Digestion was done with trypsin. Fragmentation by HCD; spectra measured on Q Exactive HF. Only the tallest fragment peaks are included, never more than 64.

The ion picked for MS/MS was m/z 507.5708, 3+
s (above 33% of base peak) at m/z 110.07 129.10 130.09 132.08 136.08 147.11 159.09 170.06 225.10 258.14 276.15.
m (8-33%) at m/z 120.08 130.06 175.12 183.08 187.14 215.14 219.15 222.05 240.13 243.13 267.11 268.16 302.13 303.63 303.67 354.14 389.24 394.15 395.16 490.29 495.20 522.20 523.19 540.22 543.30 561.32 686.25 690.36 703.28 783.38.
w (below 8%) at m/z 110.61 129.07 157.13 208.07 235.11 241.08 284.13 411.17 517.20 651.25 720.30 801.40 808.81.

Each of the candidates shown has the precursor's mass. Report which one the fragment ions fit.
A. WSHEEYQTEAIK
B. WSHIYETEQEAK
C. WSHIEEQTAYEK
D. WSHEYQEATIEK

(D)
In terms of matched b and y ions, the counts are 4 for A, 2 for B, 3 for C and 9 for D.

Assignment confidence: 0.99
Ion assignments: y1 = 147.11, y2 = 276.15, y3 = 389.24, y4 = 490.29, y5 = 561.32, y6 = 690.36, b3 = 411.17, b4 = 540.22, b5 = 703.28, y1-H2O = 129.10, y1-NH3 = 130.09, y2-H2O = 258.14, int(TI-CO) = 187.14, int(TI) = 215.14, int(SH) = 225.10, int(IE) = 243.13, int(HE) = 267.11, int(EAT) = 302.13, int(SHE) = 354.14, int(SHEY) = 517.20, immonium H = 110.07, immonium Y = 136.08, immonium W = 159.09